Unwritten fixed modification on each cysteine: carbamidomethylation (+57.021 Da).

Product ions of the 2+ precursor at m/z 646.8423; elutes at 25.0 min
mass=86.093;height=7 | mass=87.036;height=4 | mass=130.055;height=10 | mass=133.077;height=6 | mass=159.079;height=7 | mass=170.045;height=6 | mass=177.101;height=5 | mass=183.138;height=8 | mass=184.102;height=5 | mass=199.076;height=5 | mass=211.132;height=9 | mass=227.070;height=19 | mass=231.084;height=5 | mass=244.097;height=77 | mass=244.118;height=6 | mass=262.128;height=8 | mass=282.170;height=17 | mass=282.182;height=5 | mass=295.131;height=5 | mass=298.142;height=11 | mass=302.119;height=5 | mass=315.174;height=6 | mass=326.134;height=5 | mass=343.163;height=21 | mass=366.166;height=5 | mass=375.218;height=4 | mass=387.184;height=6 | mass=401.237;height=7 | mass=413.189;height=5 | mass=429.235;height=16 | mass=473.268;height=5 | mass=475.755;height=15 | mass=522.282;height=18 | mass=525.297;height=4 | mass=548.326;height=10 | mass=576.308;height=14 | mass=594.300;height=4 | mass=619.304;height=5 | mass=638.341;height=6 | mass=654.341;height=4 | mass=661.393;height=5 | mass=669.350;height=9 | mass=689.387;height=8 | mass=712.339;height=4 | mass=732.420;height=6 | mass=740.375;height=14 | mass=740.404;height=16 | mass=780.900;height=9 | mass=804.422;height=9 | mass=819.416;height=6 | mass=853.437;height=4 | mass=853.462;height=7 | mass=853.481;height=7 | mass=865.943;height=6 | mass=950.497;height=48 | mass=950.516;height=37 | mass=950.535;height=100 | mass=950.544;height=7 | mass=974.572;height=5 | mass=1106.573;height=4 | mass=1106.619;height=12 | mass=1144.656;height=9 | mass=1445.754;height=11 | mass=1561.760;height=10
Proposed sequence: WGVPLAFFIDK
Confidence in the match: secure, 99%
Molecular formula: C66H93N13O14; Theoretical neutral mass: 1291.6965 Da; Precursor error: -20.4 ppm; Explained intensity: 25%; Backbone bonds with an ion: 8 of 10; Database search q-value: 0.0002; From protein: Isoleucine--tRNA ligase (ileS, P56456); Protein positions: 474-484
Fragment annotation: 375.218 -> y3 +IDK, 522.282 -> y4 +F, 669.350 -> y5 +F, 740.404 -> y6 +A, 853.481 -> y7 +L, 950.535 -> y8 +P, 525.297 -> y9^2 +V, 1106.619 -> y10 +G, 315.174 -> a3, 638.341 -> p-NH3^2, 86.093 -> immonium L/I

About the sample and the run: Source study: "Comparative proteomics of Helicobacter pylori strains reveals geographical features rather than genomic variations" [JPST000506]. Sample conditions: organism: Helicobacter pylori. Digestion enzyme: trypsin.